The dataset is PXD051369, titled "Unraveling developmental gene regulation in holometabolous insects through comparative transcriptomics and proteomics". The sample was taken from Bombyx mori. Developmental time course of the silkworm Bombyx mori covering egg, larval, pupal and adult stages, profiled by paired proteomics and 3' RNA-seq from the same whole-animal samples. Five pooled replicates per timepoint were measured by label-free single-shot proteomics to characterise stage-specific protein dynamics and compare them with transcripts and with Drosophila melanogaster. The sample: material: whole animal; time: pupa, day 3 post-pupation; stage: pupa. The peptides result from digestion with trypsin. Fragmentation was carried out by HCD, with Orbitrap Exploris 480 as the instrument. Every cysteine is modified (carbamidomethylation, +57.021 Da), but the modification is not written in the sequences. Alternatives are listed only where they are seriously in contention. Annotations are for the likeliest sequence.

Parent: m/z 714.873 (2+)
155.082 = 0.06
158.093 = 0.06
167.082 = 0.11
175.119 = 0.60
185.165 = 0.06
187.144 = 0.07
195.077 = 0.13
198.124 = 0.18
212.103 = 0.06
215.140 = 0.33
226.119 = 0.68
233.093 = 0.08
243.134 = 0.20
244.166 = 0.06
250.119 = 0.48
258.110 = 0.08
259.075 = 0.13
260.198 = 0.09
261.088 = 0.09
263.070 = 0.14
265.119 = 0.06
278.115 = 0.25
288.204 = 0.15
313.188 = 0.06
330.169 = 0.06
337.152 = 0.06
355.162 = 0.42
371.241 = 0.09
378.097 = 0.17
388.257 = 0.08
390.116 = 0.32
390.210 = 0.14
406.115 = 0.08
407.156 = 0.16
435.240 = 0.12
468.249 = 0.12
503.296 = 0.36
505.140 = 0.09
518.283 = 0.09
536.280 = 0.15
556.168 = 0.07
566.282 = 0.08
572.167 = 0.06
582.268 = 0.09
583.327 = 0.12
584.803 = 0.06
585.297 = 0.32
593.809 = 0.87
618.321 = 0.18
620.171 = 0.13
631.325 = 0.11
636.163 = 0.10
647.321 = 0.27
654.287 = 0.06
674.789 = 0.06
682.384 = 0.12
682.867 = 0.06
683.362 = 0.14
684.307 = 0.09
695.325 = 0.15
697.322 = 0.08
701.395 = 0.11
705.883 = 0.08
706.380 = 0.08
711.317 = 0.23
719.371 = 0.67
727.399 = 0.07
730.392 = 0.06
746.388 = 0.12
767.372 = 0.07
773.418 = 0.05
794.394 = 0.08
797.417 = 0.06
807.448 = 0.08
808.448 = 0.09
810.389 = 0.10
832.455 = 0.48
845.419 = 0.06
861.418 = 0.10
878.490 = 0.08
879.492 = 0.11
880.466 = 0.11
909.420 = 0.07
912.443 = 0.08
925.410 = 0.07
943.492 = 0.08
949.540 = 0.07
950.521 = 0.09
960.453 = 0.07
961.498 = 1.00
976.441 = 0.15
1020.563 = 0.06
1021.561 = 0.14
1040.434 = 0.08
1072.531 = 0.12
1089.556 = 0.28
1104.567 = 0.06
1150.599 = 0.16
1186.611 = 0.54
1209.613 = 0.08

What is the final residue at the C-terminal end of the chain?
Residue: arginine (R).

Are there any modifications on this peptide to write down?
Negative.

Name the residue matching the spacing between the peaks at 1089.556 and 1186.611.
The spacing comes out at 97.055. That corresponds to proline (P), residue mass 97.053.

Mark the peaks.
175.119  y1 +R
390.210  y3 +SQ
503.296  y4 +L
618.321  y5 +D
719.371  y6 +T
832.455  y7 +I
961.498  y8 +E
1089.556  y9 +Q
1186.611  y10 +P
593.809  y10²⁺
243.134  b2 +IE
468.249  b4 +PQ
158.093  y1-NH3
943.492  y8-H2O
1072.531  y9-NH3
536.280  y9-H2O²⁺
584.803  y10-H2O²⁺
585.297  y10-NH3²⁺
794.394  b7-NH3
909.420  b8-NH3
215.140  a2
198.124  internal PQ-CO
226.119  internal PQ
258.110  internal QE
330.169  internal ITD
337.152  internal EPQ-H2O
355.162  internal EPQ

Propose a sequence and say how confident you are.
IEPQEITDLSQR, very strong

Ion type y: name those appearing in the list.
y1, y3, y4, y5, y6, y7, y8, y9 and y10.

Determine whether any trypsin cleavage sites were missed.
None.

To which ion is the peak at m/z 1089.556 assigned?
The signal at m/z 1089.556 is annotated y9: the last 9 residues (QEITDLSQR), charge 1+.